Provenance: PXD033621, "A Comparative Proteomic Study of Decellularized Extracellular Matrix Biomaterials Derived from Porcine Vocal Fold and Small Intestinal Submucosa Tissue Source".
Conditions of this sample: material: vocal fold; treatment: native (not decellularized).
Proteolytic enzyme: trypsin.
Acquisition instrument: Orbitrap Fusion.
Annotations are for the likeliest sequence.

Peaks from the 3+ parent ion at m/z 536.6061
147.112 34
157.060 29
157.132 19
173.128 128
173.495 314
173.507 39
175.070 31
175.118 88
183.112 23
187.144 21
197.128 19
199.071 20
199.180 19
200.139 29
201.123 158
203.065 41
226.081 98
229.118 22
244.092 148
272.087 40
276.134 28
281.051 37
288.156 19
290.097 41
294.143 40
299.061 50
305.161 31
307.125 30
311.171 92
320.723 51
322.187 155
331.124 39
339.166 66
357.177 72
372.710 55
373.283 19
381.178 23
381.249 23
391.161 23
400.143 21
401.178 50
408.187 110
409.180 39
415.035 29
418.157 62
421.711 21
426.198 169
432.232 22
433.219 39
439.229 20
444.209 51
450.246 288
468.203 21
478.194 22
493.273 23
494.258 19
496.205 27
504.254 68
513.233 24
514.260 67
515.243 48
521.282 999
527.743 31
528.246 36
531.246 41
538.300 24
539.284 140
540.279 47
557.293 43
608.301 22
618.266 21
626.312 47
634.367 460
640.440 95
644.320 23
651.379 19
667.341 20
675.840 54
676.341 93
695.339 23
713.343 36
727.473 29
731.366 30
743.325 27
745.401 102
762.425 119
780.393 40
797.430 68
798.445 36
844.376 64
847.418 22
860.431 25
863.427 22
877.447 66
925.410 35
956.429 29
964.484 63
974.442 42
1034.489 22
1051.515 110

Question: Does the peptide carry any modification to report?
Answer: No modifications to list.

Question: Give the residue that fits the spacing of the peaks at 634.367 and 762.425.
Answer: With a residue mass of 128.059, glutamine (Q) matches the gap of 128.058.

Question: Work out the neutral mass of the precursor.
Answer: 1606.796 Da, from (m/z − 1.00728) × 3.

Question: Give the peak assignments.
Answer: y1 175.118, y2 322.187, y3 450.246, y4 521.282, y5 634.367, y6 762.425, y7 877.447, y7^2 439.229, y8 964.484, y9 1051.515, b2 244.092, b3 357.177, b4 444.209, b5 557.293, b6 644.320, b9 974.442, y2-NH3 305.161, y3-H2O 432.232, y3-NH3 433.219, y4-NH3 504.254, y6-NH3 745.401, y7-NH3 860.431, y9-NH3 1034.489, b2-H2O 226.081, b3-H2O 339.166, b4-H2O 426.198, b5-H2O 539.284, b7-H2O 713.343, b9-H2O 956.429, int SS-H2O 157.060, int IS-CO 173.128, int SS 175.070, int IS-H2O 183.112, int IS 201.123, int SD 203.065, int SSD-H2O 272.087, int QF 276.134, int SIS 288.156, int SSD 290.097, int SDQ 331.124, int SSDQ 418.157

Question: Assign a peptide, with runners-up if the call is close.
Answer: ENISISSDQLAQFR 0.99

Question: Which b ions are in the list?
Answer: b2, b3, b4, b5, b6 and b9.

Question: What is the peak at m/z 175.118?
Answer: It is y1 at m/z 175.118: the last residue (R), charge 1+.